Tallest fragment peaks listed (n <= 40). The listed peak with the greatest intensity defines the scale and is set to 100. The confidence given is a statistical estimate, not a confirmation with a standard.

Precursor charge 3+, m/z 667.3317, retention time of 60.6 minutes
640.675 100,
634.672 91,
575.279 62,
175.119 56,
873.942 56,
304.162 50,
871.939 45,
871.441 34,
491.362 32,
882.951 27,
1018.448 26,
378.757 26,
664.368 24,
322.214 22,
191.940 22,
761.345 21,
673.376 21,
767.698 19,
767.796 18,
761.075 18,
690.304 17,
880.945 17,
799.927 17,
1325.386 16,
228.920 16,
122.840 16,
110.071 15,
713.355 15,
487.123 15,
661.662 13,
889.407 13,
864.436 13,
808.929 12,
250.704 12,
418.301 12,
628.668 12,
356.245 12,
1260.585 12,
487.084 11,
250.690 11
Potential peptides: {"(+304.21)-IRS(+79.97)LQEQADAAEER": 0.99}
Share of listed intensity explained: 45%; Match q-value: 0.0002; Source protein: Tropomyosin 1, alpha (Tpm1, E9Q455); Organism: Mus musculus; Measured neutral mass: 1998.973 Da; Residues the ladder does not order: R2-Q5, A10-E12
Ions assigned:
634.672  parent-H3PO4+++
575.279  y5
175.119  y1
304.162  y2
1018.448  y9
378.757  b4-H3PO4++
664.368  b9-H3PO4++
322.214  b3-H3PO4++
761.345  y7
690.304  y6
799.927  b12-H3PO4++
713.355  b9++
661.662  parent-NH3+++
889.407  y8
418.301  b1

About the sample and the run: Sample species: Mus musculus. Recorded for this sample: material: whole brain; time: postnatal day 21; extract: phosphopeptide immunoaffinity enrichment. For digestion, trypsin was used. The spectra come from Orbitrap Fusion, and fragmentation was by HCD.